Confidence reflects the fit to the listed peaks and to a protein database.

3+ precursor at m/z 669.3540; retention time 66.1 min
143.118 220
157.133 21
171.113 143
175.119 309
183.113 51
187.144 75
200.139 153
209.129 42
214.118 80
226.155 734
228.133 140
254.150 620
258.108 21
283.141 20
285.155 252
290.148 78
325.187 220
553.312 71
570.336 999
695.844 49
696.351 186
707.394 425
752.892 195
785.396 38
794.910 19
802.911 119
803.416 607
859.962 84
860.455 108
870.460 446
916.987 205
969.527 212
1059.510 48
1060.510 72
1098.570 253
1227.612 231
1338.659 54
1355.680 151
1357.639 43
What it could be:
1. (+26)-NIAIGGVQEEVYHPNALR, 85%
Theoretical neutral mass: 2005.0381 Da
Mass error: +1.0 ppm
Intensity explained: 73%
Bonds covered: 10 of 17
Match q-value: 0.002
From protein: Aquaporin TIP1-2 (TIP1-2, Q41963)
Position in protein: 5-22
Taxon: Arabidopsis thaliana
Precursor neutral mass: 2005.040 Da
Order not fixed by the main ion series: N1-I2, I4-V7, P14-L17
Fragment annotation:
ion	m/z
y1	175.12
y5	570.34
y6	707.39
y7	870.46
y8	969.53
y9	1098.57
y10	1227.61
y11	1355.68
b2	254.15
b3	325.19
y5-17	553.31
a2	226.16
IG-28 internal	143.12
IG internal	171.11
VQ-28 internal	200.14
GGV internal	214.12
VQ internal	228.13
QE internal	258.11
PNA internal	283.14
GVQ internal	285.16

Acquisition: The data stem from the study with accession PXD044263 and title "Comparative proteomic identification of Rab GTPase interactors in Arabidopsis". Origin (species): Arabidopsis thaliana. The sample: strain: Col-0; material: roots; treatment: naphthyl acetic acid; dose: 5 µM; time: 3 days after treatment (17 days growth); medium: 0.3x Murashige and Skoog, 1% sucrose, liquid; extract: anti-GFP co-immunoprecipitation of crosslinked microsomes. The protease here was trypsin. The spectra were recorded on Q Exactive.